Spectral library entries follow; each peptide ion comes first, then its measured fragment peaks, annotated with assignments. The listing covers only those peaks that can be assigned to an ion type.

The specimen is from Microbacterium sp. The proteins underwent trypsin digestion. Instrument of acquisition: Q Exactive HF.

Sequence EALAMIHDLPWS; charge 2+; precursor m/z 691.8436
284.140 / 1000 PW internal
201.087 / 813 b2
389.182 / 795 y3
881.421 / 652 b8
994.504 / 639 b9
159.092 / 586 imm(W)
256.143 / 583 PW-28 internal
863.403 / 524 b8-18
366.178 / 440 IHD internal
173.093 / 367 a2
367.197 / 364 b4-18
296.162 / 362 b3-18
976.496 / 356 b9-18
497.221 / 283 MIHD internal
110.072 / 264 imm(H)
292.129 / 152 y2
253.095 / 152 HD internal
183.077 / 136 b2-18
106.050 / 126 y1
385.212 / 118 b4
498.238 / 116 b5-18
102.056 / 110 a1
966.507 / 100 a9
How sure: 99%

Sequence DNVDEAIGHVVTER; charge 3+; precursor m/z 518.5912
230.077 / 1000 b2
175.119 / 704 y1
797.423 / 553 y7
110.072 / 358 imm(H)
603.346 / 339 y5
316.115 / 270 DEA internal
504.279 / 269 y4
212.067 / 149 b2-18
213.050 / 132 b2-17
112.087 / 130 imm(R-17)
158.093 / 113 y1-17
740.405 / 99 y6
405.212 / 95 y3
202.082 / 94 a2
415.181 / 77 VDEA internal
How sure: 99%

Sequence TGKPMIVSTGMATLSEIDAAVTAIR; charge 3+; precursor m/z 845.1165
816.455 / 1000 y8
1145.613 / 869 y11
929.539 / 715 y9
460.286 / 442 y4
701.432 / 431 y7
630.395 / 325 y6
1058.576 / 308 y10
559.355 / 301 y5
175.119 / 288 y1
1258.687 / 265 y12
727.417 / 239 b7
185.165 / 234 IV-28 internal
201.124 / 223 LS internal
628.344 / 192 b6
972.519 / 188 b10
359.239 / 102 y3
287.171 / 92 b3
217.081 / 87 SE internal
229.099 / 86 PM internal
186.124 / 84 GK internal
1359.733 / 81 y13
197.129 / 80 TL-18 internal
1257.630 / 78 b13-18
187.145 / 66 TL-28 internal
215.140 / 61 TL internal
213.160 / 56 IV internal
How sure: 99%